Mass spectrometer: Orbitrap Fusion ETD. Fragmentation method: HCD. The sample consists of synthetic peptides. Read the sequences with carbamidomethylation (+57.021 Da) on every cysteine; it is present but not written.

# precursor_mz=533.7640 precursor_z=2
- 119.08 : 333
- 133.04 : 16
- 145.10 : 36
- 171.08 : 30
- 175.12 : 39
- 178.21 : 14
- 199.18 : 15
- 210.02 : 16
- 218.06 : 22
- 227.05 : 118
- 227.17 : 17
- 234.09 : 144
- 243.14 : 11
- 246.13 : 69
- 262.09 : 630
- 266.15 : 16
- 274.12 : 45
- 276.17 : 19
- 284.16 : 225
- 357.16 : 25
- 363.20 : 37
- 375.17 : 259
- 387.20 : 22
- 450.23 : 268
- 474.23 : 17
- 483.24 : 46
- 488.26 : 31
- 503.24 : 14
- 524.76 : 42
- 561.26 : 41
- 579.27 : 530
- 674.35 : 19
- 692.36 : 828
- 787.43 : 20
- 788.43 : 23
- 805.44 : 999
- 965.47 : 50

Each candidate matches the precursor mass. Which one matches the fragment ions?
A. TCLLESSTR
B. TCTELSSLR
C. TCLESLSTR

TCLLESSTR (A). Number of matched b and y ions: 12 for A, 5 for B and 9 for C.

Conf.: 0.99
Fragment matches:
- 805.44: y7
- 692.36: y6
- 262.09: b2
- 579.27: y5
- 450.23: y4
- 375.17: b3
- 234.09: a2
- 246.13: int(CL-28)
- 965.47: y8
- 483.24: y8(2+)
- 274.12: int(CL)
- 524.76: p-18(2+)
- 561.26: y5-18
- 175.12: y1
- 363.20: y3
- 488.26: b4
- 357.16: b3-18
- 387.20: int(CLL)
- 787.43: y7-18
- 674.35: y6-18
- 276.17: y2
- 474.23: y8-18(2+)
- 227.17: int(LL)
- 133.04: imm(C(cam))
- 199.18: int(LL-28)
- 243.14: int(LE)